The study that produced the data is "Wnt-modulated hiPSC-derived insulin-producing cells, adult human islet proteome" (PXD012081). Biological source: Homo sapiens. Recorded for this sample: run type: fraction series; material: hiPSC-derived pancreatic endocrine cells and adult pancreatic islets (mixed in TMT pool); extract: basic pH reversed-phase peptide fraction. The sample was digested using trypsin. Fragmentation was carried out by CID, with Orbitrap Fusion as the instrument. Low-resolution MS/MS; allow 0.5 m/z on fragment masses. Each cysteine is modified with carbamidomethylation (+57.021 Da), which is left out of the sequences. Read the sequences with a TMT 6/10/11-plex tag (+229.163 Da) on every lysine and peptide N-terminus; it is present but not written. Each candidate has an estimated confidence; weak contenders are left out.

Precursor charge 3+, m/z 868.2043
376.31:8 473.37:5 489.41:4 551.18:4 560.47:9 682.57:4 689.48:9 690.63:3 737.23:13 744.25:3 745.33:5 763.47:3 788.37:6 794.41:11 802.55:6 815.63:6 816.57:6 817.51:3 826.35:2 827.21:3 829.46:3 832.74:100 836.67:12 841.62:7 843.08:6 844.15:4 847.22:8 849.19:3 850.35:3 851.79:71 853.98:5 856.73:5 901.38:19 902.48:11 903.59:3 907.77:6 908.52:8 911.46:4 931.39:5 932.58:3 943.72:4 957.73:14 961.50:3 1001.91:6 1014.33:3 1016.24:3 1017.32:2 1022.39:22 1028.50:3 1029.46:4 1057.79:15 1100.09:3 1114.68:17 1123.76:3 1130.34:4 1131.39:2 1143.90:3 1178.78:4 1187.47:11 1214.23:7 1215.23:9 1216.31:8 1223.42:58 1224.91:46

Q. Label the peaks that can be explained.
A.
851.79: b9++
1022.39: b12++
901.38: y12++ or y6
1057.79: b13++
957.73: b11++
737.23: b7++
836.67: y11++
794.41: b8++
689.48: y4
560.47: y3
376.31: y1
802.55: b3
489.41: y2
1143.90: y14++
690.63: y4 isotope

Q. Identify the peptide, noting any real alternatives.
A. SKQEALKNDLVEALK (99%)